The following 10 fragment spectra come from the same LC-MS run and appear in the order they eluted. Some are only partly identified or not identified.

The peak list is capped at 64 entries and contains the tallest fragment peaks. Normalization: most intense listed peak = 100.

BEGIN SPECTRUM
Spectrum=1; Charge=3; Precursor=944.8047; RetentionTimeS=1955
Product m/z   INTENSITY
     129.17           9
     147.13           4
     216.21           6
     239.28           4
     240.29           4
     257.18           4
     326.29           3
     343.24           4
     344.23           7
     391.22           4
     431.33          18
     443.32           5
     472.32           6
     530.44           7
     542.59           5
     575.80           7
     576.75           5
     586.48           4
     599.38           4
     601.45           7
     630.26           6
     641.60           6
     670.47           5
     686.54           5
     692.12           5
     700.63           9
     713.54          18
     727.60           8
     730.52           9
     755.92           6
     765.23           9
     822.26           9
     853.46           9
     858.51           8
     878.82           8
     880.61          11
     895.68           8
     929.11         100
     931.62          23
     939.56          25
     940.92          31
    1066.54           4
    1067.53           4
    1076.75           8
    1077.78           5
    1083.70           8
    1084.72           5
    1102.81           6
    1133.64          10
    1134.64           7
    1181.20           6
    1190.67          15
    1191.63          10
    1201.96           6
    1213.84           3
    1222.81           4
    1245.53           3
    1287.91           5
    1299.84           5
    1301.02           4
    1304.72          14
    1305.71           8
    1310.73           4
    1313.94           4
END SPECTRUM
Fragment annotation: {"y1 +K": 147.13, "y4 +GNI": 431.33, "y5 +V": 530.44, "y6 +A": 601.45, "y7 +E": 730.52, "y8 +Q": 858.51, "y10 +MS": 1076.75, "y11 +G": 1133.64, "y12 +G": 1190.67, "y13 +N": 1304.72, "y23++": 1181.20, "b2 +SK": 216.21, "b3 +Q": 344.23, "b4 +K": 472.32, "b10": 1083.70, "b12 +SE": 1299.84, "b14++ +TQ": 765.23, "b15++ +N": 822.26, "b17++ +GG": 878.82, "y1-H2O": 129.17, "y7-NH3": 713.54, "b3-H2O": 326.29, "b6 or b13++": 700.63, "y10 isotope": 1077.78, "b10 isotope": 1084.72, "y11 isotope": 1134.64, "y12 isotope": 1191.63, "b12 isotope": 1301.02, "y13 isotope": 1305.71}
Interpretation: SKQKPMNVGLSETQNGGMSQEAVGNIK - near certain, 99%
Formula: C116H198N36O42S2; Error: +0.6 ppm; Order taken from the database: S1-K2, P5-L10, S11-E12, T13-Q14, M18-S19, G24-I26

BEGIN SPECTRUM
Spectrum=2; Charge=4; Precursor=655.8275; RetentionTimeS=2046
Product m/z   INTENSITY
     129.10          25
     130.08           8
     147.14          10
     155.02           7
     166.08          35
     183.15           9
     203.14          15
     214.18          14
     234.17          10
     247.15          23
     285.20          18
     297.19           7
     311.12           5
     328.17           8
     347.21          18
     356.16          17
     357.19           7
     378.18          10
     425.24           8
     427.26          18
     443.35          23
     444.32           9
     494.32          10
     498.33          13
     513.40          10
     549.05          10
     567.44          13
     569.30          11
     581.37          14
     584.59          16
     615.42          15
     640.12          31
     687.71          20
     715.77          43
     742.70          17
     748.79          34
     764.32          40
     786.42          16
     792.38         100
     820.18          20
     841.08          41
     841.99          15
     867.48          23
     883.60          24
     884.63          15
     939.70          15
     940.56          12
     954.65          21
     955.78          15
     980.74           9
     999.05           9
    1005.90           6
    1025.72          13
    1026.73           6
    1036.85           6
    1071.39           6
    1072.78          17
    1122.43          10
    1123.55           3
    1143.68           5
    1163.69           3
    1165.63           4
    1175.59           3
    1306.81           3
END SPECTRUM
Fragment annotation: {"y1 +K": 147.14, "y2 +S": 234.17, "y6++": 356.16, "y17++": 980.74, "y18++ +L": 1036.85, "y19++ +A": 1072.78, "y19+++": 715.77, "y20++ +V": 1122.43, "y20+++": 748.79, "y21+++ +M": 792.38, "b2 +VM(ox)": 247.15, "b3 +M": 378.18, "b15++": 841.08, "y1-H2O": 129.10, "y4-H2O": 443.35, "y5-NH3": 581.37, "b19-H2O++": 1071.39, "y4-H2O isotope": 444.32}
Interpretation: VM(ox)MVALGRSPSDEYKDNLHQVSK - likely, 75%; alternatively VMM(ox)VALGRSPSDEYKDNLHQVSK - long shot, 15%
The peaks do not settle the modification site.

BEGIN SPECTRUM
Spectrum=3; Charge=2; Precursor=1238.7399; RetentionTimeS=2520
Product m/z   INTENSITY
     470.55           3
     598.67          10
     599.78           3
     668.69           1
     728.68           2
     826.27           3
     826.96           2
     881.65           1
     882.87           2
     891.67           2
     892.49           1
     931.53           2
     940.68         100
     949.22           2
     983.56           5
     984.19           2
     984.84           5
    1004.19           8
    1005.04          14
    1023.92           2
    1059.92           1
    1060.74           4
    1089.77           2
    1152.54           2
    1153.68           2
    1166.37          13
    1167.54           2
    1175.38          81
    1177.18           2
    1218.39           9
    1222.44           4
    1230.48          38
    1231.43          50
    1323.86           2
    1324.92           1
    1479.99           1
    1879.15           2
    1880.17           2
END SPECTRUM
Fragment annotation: {"y4": 470.55, "y5 +K": 598.67, "b7": 728.68, "b18++": 826.27, "b20 +ID": 1879.15, "b21++ +K": 1004.19, "b9-NH3": 881.65, "y5 isotope": 599.78, "b20 isotope": 1880.17}
Interpretation: VISSANRAVVGVVAGGGRIDKPILK - very likely, 90%
Formula: C109H194N34O31; Error: +0.1 ppm; Order taken from the database: V1-R7, A8-R18, I19-D20, P22-K25

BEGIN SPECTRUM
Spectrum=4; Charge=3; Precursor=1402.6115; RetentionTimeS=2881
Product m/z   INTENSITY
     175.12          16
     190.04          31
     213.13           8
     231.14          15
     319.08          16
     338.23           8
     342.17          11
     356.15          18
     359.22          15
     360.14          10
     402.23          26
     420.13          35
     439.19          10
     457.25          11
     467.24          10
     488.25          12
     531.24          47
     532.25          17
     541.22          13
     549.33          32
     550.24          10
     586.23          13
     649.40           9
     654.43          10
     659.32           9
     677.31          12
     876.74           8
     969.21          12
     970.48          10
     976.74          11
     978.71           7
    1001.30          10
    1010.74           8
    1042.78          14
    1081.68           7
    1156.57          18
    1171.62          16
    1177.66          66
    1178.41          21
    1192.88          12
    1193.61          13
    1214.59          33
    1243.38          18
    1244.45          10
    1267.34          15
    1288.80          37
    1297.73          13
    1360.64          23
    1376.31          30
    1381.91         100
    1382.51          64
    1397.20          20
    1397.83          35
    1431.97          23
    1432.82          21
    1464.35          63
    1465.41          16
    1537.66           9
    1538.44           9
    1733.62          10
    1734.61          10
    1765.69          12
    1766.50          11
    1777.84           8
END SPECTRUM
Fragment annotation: {"y1 +R": 175.12, "y5": 649.40, "y14++": 876.74, "y17++ +FGK": 1042.78, "y20++ +NGE": 1192.88, "y21++ +T": 1243.38, "y26++": 1537.66, "y30++": 1765.69, "y30+++": 1177.66, "b1 +(ac)-M(ox)": 190.04, "b2 +E": 319.08, "b3 +T": 420.13, "b4 +E": 549.33, "b5 +Q": 677.31, "b3-H2O": 402.23, "b4-H2O": 531.24, "b5-H2O": 659.32, "b11-NH3": 1360.64, "y16++ or b16++": 969.21, "b4-H2O isotope": 532.25, "b4 isotope": 550.24}
Interpretation: (ac)-M(ox)ETEQPEETFPNTETNGEFGKRPAEDM(ox)EEEQAFKR - very likely, 90%
Formula: C176H265N47O69S2; Error: +0.3 ppm; Order taken from the database: P6-T9, F10-E14, N16-E18, F19-K21, R22-E30, Q31-K34

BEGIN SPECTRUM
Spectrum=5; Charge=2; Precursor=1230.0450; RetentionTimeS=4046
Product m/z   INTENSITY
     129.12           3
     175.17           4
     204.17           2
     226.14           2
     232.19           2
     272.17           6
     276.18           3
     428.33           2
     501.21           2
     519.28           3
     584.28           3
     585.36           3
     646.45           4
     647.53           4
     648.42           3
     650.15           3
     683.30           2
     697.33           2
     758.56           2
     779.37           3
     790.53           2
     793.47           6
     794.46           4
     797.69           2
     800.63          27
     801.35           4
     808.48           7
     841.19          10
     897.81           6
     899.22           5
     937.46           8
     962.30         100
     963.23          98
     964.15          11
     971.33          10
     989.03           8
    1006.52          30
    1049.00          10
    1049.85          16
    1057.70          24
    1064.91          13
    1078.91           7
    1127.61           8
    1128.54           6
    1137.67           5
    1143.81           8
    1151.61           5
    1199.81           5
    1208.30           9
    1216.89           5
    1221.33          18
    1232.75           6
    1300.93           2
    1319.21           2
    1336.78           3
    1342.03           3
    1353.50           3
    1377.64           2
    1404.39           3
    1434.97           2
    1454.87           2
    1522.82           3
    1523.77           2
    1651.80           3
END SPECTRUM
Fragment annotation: {"y1 +R": 175.17, "y2 +T": 276.18, "y7": 808.48, "y8 +E": 937.46, "y10 +AE": 1137.67, "y15++": 841.19, "y17++ +ME": 971.33, "b4": 519.28, "b5 +M": 650.15, "b6 +E": 779.37, "b13": 1522.82, "b14 +E": 1651.80, "y17-H2O++": 962.30, "b4-H2O": 501.21, "precursor-H2O++": 1221.33, "b13 isotope": 1523.77}
Interpretation: (ac)-MESEMETQSARAEEGFTQVTR - near certain, 99%
Formula: C99H159N29O40S2; Error: +0.6 ppm; Order taken from the database: M1-E4, T7-R11, A12-E13, G15-V19

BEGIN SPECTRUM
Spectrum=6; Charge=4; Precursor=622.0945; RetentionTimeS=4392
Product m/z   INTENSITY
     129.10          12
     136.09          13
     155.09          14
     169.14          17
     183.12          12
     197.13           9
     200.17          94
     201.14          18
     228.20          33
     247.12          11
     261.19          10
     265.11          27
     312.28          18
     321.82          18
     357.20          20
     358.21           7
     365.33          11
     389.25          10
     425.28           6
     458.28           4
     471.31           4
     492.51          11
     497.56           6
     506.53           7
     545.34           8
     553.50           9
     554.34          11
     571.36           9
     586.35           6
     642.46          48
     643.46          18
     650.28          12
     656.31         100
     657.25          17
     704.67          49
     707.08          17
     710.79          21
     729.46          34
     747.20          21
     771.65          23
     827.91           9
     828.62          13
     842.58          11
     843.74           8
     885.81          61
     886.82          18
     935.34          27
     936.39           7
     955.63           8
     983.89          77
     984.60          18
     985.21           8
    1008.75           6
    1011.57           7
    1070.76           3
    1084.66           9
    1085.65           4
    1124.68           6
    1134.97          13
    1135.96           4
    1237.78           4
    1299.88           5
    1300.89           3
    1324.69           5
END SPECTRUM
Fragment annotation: {"y2 +NK": 261.19, "y3 +K": 389.25, "y5 +GV": 545.34, "y6 +P": 642.46, "y6++": 321.82, "y7 +S": 729.46, "y7++": 365.33, "y8 +L": 842.58, "y9 +L": 955.63, "y10 +E": 1084.66, "y12 +SK": 1299.88, "y13++ +I": 707.08, "y14++ +E": 771.65, "y15++ +L": 827.91, "y16++ +D": 885.81, "y17++ +V": 935.34, "y18++ +P": 983.89, "y18+++": 656.31, "y19+++ +Y": 710.79, "b2 +NI": 228.20, "b3 +E": 357.20, "y1-H2O": 129.10, "y4-NH3": 471.31, "y19-H2O+++": 704.67, "a2": 200.17, "y12++ or y18-H2O+++": 650.28, "imm. Y": 136.09, "y6 isotope": 643.46, "y10 isotope": 1085.65, "y12 isotope": 1300.89}
Interpretation: NIEYPVDLEISKELLSPGVKNK - near certain, 99%
Formula: C112H185N27O36; Error: +0.5 ppm; Order taken from the database: N1-I2, S11-K12, G18-V19, N21-K22

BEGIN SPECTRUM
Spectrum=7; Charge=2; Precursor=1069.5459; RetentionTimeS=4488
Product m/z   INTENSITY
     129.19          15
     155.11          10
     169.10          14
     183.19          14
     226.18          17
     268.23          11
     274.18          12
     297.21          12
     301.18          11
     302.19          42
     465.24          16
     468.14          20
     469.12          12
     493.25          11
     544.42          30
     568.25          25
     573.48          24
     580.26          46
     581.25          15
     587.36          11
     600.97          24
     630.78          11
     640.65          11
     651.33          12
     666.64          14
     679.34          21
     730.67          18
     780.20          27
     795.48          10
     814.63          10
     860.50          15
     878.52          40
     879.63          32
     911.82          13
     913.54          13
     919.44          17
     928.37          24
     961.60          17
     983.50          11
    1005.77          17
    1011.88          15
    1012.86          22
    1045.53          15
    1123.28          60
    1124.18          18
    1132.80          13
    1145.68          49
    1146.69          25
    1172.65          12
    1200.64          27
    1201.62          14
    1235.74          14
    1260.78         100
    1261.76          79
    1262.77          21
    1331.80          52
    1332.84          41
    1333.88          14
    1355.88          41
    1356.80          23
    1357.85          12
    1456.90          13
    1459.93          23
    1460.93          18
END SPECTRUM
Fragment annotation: {"y5": 587.36, "y7 +NI": 814.63, "y8 +F": 961.60, "y11 +PAM": 1260.78, "y12 +A": 1331.80, "y12++": 666.64, "y13 +K": 1459.93, "y13++": 730.67, "y14++ +V": 780.20, "b2 +DW": 302.19, "b3 +Y": 465.24, "b4 +D": 580.26, "b5 +V": 679.34, "b7 +KA": 878.52, "y1-H2O": 129.19, "b7-H2O": 860.50, "a2": 274.18, "a5": 651.33, "b4 isotope": 581.25, "y11 isotope": 1261.76, "y12 isotope": 1332.84, "y13 isotope": 1460.93}
Interpretation: DWYDVKAPAMFNIRNIGK - near certain, 99%
Formula: C98H148N26O26S; Error: -0.3 ppm; Order taken from the database: D1-W2, P8-M10, N12-I13, R14-K18

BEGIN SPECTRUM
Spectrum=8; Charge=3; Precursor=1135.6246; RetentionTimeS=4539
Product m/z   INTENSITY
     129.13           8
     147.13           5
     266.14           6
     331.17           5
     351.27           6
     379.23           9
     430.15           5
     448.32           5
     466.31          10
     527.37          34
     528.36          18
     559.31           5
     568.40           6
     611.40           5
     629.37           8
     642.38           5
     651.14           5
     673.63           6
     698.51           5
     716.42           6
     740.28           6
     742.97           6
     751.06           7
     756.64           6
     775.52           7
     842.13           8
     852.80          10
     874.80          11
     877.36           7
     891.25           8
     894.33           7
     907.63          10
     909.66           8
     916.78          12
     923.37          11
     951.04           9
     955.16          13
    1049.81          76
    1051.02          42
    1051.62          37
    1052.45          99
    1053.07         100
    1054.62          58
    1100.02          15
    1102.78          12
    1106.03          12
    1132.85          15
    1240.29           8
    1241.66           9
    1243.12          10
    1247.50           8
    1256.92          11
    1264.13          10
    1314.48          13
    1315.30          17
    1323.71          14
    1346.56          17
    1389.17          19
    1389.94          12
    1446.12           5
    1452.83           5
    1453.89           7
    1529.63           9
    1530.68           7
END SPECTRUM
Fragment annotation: {"y1 +K": 147.13, "y3 +AI": 331.17, "y5 +PV": 527.37, "y6 +D": 642.38, "y10": 1054.62, "y13 +GLV": 1323.71, "y14 +E": 1452.83, "y23++": 1240.29, "y26++ +SPL": 1389.17, "y29++ +PAI": 1529.63, "y30+++ +P": 1052.45, "b6": 629.37, "b7 +S": 716.42, "b12": 1241.66, "y1-H2O": 129.13, "b6-H2O": 611.40, "b7-H2O": 698.51}
Interpretation: YSPPAISPLVSEKQVEVKEGLVPVSEDPVAIK - very likely, 90%
Formula: C155H254N36O49; Error: +0.9 ppm; Order taken from the database: Y1-S2, P4-I6, P8-L9, V10-E12, K13-K18, G20-V22, P23-E26, P28-V29, A30-I31

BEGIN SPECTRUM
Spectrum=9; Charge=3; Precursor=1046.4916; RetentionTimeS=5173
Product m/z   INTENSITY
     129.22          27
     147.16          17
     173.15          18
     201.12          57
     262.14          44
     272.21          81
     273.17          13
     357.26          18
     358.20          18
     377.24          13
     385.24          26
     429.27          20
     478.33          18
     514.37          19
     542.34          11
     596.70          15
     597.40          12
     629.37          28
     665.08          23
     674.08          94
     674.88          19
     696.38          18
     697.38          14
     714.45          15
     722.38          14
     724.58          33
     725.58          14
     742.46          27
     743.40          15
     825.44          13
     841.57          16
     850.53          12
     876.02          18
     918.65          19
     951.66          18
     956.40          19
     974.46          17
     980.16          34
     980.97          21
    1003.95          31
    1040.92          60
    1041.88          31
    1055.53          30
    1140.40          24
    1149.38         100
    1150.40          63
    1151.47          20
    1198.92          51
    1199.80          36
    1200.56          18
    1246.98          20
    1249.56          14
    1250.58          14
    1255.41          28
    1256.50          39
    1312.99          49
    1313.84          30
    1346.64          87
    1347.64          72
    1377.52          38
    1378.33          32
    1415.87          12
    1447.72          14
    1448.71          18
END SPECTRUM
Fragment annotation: {"y1 +K": 147.16, "y2 +D": 262.14, "y3 +D": 377.24, "y4 +T": 478.33, "y6 +SM": 696.38, "y7 +E": 825.44, "y9 +TE": 1055.53, "y11 +GH": 1249.56, "y12 +P": 1346.64, "y12++": 674.08, "y13 +T": 1447.72, "y13++": 724.58, "y16++ +LFQ": 918.65, "y20++": 1149.38, "y21++ +V": 1198.92, "y22++ +L": 1255.41, "y23++ +D": 1312.99, "y24++ +E": 1377.52, "y25+++ +L": 956.40, "y26+++ +A": 980.16, "b2 +AE": 201.12, "b3 +A": 272.21, "b4 +L": 385.24, "b5 +E": 514.37, "b6 +D": 629.37, "b7 +L": 742.46, "b8 +V": 841.57, "b13": 1415.87, "y1-H2O": 129.22, "a2": 173.15, "a4": 357.26, "a7": 714.45, "precursor-H2O+++": 1040.92, "b7 isotope": 743.40, "y11 isotope": 1250.58, "y12 isotope": 1347.64}
Interpretation: AEALEDLVGFKELFQTPGHTEESMTDDK - near certain, 99%
Formula: C136H209N33O50S; Error: -0.5 ppm; Order taken from the database: A1-E2, G9-E12, F14-Q15, G18-H19, T20-E21, S23-M24

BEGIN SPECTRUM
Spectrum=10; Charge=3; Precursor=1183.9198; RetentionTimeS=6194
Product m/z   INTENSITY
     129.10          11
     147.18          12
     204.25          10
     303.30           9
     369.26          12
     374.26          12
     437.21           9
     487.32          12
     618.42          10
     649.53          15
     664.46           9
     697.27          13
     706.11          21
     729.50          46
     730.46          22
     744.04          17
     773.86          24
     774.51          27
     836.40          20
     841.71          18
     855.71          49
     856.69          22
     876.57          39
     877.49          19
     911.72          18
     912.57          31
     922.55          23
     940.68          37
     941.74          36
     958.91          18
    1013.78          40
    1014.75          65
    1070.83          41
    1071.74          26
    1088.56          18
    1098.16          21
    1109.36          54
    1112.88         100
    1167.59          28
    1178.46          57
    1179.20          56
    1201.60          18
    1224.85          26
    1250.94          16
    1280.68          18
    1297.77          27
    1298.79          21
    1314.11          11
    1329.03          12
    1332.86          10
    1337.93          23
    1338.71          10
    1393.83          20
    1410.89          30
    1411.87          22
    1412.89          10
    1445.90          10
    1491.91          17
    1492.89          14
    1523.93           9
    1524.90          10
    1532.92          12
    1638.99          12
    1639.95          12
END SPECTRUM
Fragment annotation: {"y1 +K": 147.18, "y3 +NL": 374.26, "y5 +ML": 618.42, "y7 +EE": 876.57, "y8 +H": 1013.78, "y11 +NGL": 1297.77, "y11++": 649.53, "y12 +L": 1410.89, "y14++ +FI": 836.40, "y20++": 1167.59, "y21++ +D": 1224.85, "y28+++": 1088.56, "b14++": 773.86, "b15++ +Y": 855.71, "b17++ +LG": 940.68, "b19++ +FI": 1070.83, "b24++": 1337.93, "y6-H2O": 729.50, "b24-H2O++": 1329.03, "y4 or b9++": 487.32, "y12++ or y18-H2O+++": 706.11, "y13 or y26++": 1523.93, "y6-H2O isotope": 730.46, "y7 isotope": 877.49, "y11 isotope": 1298.79, "y12 isotope": 1411.87}
Interpretation: SSLSEKGRQEDAEEYLGFILNGLHEEMLNLK - near certain, 99%
Formula: C154H245N41O53S; Error: -2.3 ppm; Order taken from the database: S1-L3, S4-E10, A12-E14, L16-G17, F18-I19, N21-L23, M27-L28, N29-L30

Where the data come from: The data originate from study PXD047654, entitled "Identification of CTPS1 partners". This one is from Homo sapiens. The protein sample was treated with trypsin for digestion. Instrument: Orbitrap Fusion (fragmentation by HCD). Low-resolution MS/MS; allow 0.5 m/z on fragment masses.